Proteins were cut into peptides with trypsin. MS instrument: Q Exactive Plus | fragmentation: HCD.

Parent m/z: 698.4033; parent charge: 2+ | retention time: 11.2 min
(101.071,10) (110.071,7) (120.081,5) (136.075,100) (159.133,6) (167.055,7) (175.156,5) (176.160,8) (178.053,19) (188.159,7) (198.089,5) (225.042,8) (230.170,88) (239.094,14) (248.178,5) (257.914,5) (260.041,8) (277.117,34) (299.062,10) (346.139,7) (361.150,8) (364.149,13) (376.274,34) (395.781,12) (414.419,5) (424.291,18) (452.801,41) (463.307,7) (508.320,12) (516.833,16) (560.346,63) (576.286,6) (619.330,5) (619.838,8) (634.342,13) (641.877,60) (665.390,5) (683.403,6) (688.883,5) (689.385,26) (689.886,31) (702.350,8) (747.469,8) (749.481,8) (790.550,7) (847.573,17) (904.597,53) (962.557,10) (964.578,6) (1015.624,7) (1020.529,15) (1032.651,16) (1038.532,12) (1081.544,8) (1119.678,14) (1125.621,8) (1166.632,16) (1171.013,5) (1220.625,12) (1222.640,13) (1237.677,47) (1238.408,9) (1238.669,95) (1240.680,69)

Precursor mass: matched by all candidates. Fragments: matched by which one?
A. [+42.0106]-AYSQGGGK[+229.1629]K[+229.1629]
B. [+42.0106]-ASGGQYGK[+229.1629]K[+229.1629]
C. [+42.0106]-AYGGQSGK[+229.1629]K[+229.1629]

A
The b and y ion matches total 14 for A, 4 for B and 7 for C.

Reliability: 99%
Fragment ions:
  136.075 Imm-Y
  230.170 tag ion
  560.346 y7++
  641.877 y8++
  904.597 y5
  452.801 y5++
  376.274 y1
  277.117 b2
  689.886 prec-NH3++
  424.291 y4++
  847.573 y4
  516.833 y6++
  1032.651 y6
  1020.529 b8
  1119.678 y7
  364.149 b3
  508.320 y6-NH3++
  101.071 Imm-Q
  346.139 b3-H2O
  1015.624 y6-NH3
  790.550 y3